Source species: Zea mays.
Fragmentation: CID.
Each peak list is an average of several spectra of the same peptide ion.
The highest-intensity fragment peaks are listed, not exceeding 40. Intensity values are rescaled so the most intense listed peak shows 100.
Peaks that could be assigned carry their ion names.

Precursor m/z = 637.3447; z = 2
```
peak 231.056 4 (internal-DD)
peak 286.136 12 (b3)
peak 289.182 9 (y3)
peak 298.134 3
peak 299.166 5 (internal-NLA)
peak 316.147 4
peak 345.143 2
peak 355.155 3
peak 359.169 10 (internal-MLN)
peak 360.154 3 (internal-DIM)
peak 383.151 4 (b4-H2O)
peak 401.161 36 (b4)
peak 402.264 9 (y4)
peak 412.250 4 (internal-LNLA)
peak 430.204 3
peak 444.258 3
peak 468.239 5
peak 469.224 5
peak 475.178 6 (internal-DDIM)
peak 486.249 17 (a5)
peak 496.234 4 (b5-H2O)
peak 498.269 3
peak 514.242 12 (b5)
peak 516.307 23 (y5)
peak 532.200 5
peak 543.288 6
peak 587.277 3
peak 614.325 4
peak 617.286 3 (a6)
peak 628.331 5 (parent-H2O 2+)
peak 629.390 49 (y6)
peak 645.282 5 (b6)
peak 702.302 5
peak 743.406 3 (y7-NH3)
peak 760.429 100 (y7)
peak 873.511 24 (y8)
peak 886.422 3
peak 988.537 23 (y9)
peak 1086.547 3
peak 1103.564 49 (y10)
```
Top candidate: GIDDIMLNLAAK
Reliability: high, 99%
Next best: none
Modifications: none | Calculated mass: 1272.6748 Da | Backbone bonds with an ion: 8 of 11 | Residues the ladder does not order: G1-I2, A10-K12